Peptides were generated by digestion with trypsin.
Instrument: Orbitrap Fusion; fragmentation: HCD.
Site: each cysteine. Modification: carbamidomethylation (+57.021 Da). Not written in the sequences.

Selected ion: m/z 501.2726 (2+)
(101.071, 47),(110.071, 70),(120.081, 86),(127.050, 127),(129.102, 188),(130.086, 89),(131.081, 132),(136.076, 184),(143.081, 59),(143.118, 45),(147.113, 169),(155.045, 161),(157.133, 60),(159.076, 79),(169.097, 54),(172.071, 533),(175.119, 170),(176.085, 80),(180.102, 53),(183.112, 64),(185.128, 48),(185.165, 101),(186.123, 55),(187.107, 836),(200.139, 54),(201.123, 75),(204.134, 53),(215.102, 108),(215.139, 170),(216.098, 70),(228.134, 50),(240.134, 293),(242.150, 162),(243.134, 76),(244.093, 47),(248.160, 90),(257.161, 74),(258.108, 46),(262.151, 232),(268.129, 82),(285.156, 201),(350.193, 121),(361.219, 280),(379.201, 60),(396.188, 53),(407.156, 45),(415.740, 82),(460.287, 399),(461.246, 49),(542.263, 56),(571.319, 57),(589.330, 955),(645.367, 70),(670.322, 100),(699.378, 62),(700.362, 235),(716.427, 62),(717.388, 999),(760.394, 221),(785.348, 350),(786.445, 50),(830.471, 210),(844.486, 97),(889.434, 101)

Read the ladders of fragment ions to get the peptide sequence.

Precursor m/z 501.2726, charge 2+, neutral mass 1000.531 Da.

The y ions, taken from the C-terminus, build up from water plus a proton (19.018):
y1 175.119: +156.101 = R
y2 262.151: +87.032 = S
y3 361.219: +99.068 = V
y4 460.287: +99.068 = V
y5 589.330: +129.043 = E
y6 717.388: +128.058 = Q
y7 830.471: +113.083 = L/I
MH+ - last y ion: 171.07 = a gap (could be G + N, in either order)

For the b series, read from the N-terminus and start from a proton (1.007):
b2 172.071: +171.064 = a gap (could be G + N, in either order)
b3 285.156: +113.085 = L/I

That gives <gap 171.064>LQEVVSR; these steps do not settle the rest. L stands for leucine or isoleucine, which have the same mass.

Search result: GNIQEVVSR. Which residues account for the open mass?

The gap of 171.064 is GN, calculated 171.064.
Its calculated mass is 1000.530 Da, and the precursor gives 1000.531.

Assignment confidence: 0.99
Peak labels: Q immonium (101.071); b2-NH3 (155.045); int. VS-H2O (169.097); b2 (172.071); y1 (175.119); int. VS (187.107); int. NI-CO (200.139); int. NI (228.134); int. IQ (242.150); a3 (257.161); int. QE (258.108); y2 (262.151); b3-NH3 (268.129); b3 (285.156); y6-H2O^2+ (350.193); y3 (361.219); b4-NH3 (396.188); y7^2+ (415.740); y4 (460.287); y5-H2O (571.319); y5 (589.330); y6-H2O (699.378); y6-NH3 (700.362); y6 (717.388); y7 (830.471)